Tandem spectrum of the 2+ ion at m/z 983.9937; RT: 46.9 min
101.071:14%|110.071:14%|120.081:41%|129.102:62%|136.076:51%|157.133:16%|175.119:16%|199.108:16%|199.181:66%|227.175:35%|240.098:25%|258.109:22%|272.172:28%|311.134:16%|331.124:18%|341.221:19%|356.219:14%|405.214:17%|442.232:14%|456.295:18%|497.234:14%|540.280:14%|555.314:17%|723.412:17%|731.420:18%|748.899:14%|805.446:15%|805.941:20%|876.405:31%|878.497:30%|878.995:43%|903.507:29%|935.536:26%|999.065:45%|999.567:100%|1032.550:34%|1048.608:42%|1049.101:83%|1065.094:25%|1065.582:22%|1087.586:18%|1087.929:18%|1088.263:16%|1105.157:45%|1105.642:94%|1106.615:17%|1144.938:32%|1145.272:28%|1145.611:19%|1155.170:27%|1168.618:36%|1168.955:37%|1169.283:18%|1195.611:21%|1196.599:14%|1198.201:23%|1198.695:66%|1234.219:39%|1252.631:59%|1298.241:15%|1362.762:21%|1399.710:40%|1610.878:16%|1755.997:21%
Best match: ALYGYFGYETAALFQPR
Probability: 99%
Other contenders: none close
PTMs: none
Calculated mass: 1965.9625 Da
Precursor mass error: +5.3 ppm
Share of listed intensity explained: 20%
Bonds covered: 9 of 16
Taxon: Akkermansia muciniphila
Measured neutral mass: 1965.973 Da
Stretches of unproven order: A1-G4, T10-A11, A12-Q15
Matched peaks: 101.071 [Q immonium]; 120.081 [F immonium]; 136.076 [Y immonium]; 157.133 [a2]; 175.119 [y1]; 272.172 [y2]; 405.214 [b4]; 731.420 [y6]; 903.507 [y8]; 1032.550 [y9]; 1195.611 [y10]; 1252.631 [y11]; 1399.710 [y12]

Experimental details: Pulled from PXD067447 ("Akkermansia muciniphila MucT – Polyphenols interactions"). The sample was sourced from Akkermansia muciniphila ATCC BAA-835. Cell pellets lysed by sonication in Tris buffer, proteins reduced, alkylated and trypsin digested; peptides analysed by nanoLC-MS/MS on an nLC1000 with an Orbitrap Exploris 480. Recorded for this sample: strain: MucT (ATCC BAA-835); material: cells; medium: basal medium; treatment: vehicle control; time: 21 h. Proteins were subjected to digestion with trypsin. For these measurements the instrument was Orbitrap Exploris 480 and fragmentation was done by HCD.